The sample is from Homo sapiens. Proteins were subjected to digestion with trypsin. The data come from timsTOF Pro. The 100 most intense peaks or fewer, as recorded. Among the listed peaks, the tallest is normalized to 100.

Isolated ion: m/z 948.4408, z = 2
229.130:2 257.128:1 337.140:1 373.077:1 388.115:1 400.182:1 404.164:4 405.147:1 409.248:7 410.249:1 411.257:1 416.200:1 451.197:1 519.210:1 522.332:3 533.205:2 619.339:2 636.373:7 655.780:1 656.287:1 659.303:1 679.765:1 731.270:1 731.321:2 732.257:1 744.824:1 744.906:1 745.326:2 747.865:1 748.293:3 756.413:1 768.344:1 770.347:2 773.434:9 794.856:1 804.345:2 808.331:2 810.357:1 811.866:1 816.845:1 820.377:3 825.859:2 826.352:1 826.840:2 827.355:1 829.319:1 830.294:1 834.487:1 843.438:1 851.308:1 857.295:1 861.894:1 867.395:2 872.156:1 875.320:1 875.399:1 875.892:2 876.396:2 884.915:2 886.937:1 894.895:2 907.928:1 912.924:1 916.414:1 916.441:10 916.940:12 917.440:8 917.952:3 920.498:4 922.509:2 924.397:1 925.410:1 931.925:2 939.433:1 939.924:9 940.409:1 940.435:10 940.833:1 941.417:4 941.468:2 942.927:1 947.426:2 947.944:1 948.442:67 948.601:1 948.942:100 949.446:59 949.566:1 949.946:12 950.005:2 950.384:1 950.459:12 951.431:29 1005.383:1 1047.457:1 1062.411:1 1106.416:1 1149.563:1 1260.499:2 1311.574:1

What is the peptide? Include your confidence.
AGQM[+15.9949]ENTNNFHNLYVK
Chance of being right: 99%

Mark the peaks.
ion	m/z
a3	229.130
b3	257.128
b4	404.164
internal QM[+15.9949]E	405.147
y3	409.248
y3 isotope	410.249
y4	522.332
b5	533.205
y5-17	619.339
y5	636.373
b7-17	731.270
b7	748.293
y6-17	756.413
y6	773.434
y13-17^2	811.866
b14-18^2	816.845
y13^2	820.377
b14^2	825.859
b15^2	875.399
y14-17^2	875.892
y14-17^2 isotope	876.396
y15^2	912.924
precursor-64^2	916.441
precursor-64^2 isotope	916.940
precursor-64^2 2nd isotope	917.440
y7	920.498
precursor-18^2	939.433
precursor-17^2	939.924
precursor^2	948.442
precursor^2 isotope	948.942
precursor^2 2nd isotope	949.446
precursor^2 3rd isotope	949.946
b10-17	1106.416
b11	1260.499

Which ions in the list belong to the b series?
b3, b4, b5, b7, b11, b14 and b15.

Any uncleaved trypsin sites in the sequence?
No site was missed.